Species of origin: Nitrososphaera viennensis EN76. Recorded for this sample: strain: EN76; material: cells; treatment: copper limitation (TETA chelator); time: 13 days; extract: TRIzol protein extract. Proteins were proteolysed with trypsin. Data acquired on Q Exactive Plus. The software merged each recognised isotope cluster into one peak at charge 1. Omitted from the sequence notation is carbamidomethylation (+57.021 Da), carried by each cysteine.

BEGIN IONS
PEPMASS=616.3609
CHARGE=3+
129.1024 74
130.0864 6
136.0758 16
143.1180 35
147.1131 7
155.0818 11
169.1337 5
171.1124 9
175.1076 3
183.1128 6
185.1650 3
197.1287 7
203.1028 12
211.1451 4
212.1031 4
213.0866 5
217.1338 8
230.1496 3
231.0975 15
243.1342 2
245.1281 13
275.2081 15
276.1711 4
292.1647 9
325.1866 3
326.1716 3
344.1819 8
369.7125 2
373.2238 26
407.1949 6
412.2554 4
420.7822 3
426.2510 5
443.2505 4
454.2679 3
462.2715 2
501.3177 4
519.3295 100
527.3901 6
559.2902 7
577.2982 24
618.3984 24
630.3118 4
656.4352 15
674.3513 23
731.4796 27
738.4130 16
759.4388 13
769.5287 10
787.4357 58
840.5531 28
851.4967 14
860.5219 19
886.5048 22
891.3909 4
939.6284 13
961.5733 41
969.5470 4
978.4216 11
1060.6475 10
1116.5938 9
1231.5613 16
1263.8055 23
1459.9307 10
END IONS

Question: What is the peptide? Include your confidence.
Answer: GIYKDPIVTEIVPFKK
Probability: 0.99

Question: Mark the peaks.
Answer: 129.1024 = y1-H2O; 130.0864 = y1-NH3; 136.0758 = imm Y; 143.1180 = a2; 147.1131 = y1; 169.1337 = int(VP-CO); 171.1124 = b2; 197.1287 = int(VP); 203.1028 = int(TE-CO); 211.1451 = int(PI); 213.0866 = int(DP); 217.1338 = int(PF-CO); 231.0975 = int(TE); 243.1342 = int(EI); 245.1281 = int(PF); 275.2081 = y2; 276.1711 = int(FK); 292.1647 = int(YK); 326.1716 = int(DPI); 344.1819 = int(TEI); 373.2238 = int(PFK); 407.1949 = int(YKD); 443.2505 = int(IVTE); 454.2679 = int(KDPI); 462.2715 = b4; 501.3177 = y4-H2O; 519.3295 = y4; 559.2902 = b5-H2O; 577.2982 = b5; 618.3984 = y5; 674.3513 = b6; 731.4796 = y6; 759.4388 = a7; 787.4357 = b7; 860.5219 = y7; 886.5048 = b8; 961.5733 = y8; 969.5470 = b9-H2O; 1060.6475 = y9; 1116.5938 = b10

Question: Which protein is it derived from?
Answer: Peptide methionine sulfoxide reductase MsrA (msrA, A0A060HLH1), residues 121 to 136.

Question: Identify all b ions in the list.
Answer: b2, b4, b5, b6, b7, b8 and b10.